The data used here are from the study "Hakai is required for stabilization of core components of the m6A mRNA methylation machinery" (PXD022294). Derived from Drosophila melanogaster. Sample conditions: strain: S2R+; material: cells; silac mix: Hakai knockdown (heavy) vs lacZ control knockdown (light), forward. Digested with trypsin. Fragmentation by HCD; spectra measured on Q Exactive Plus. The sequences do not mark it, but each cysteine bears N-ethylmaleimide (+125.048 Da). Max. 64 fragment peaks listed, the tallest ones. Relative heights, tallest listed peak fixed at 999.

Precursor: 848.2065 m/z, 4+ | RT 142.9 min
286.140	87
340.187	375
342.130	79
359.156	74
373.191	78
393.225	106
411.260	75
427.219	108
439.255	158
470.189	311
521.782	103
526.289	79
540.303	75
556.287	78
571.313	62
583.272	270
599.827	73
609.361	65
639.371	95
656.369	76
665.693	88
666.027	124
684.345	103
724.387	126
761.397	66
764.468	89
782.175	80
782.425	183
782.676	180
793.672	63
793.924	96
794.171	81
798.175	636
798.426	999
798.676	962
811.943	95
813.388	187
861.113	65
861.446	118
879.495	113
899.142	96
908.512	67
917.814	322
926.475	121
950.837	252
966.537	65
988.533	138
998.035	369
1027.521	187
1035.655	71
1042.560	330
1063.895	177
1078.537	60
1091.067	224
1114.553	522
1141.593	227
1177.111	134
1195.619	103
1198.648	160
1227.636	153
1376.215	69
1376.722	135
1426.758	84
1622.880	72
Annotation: 764.468 y6, 879.495 y7, 1042.560 y8, 521.782 y8++, 571.313 y9++, 1198.648 y10, 599.827 y10++, 656.369 y11++, 1426.758 y12, 1622.880 y14, 811.943 y14++, 998.035 y17++, 665.693 y17+++, 1091.067 y19++, 1141.593 y20++, 761.397 y20+++, 1177.111 y21++, 861.113 y23+++, 1376.215 y25++, 917.814 y25+++, 950.837 y26+++, 988.533 y27+++, 1063.895 y29+++, 798.175 y29++++, 427.219 b4, 540.303 b5, 639.371 b6, 286.140 internal GLD, 340.187 internal PEL, 359.156 internal ATGE, 373.191 internal PM(+15.99)K, 439.255 internal PELV, 609.361 internal PELVGL, 666.027 y17+++ isotope, 798.426 y29++++ isotope, 798.676 y29++++ 2nd isotope, 861.446 y23+++ isotope, 1376.722 y25++ isotope
Possible sequences:
  LSPELVGLDLATGEPM(+15.99)KPVDLGVYDNYIVKK (99%)
Modified residues: oxidation on M16; Formula: C154H249N35O48S; Calculated mass: 3388.7840 Da; Precursor mass error: +3.8 ppm; Intensity explained: 68%; Protein match: Chaperonin containing TCP1 subunit 6 (CCT6, Q9VXQ5)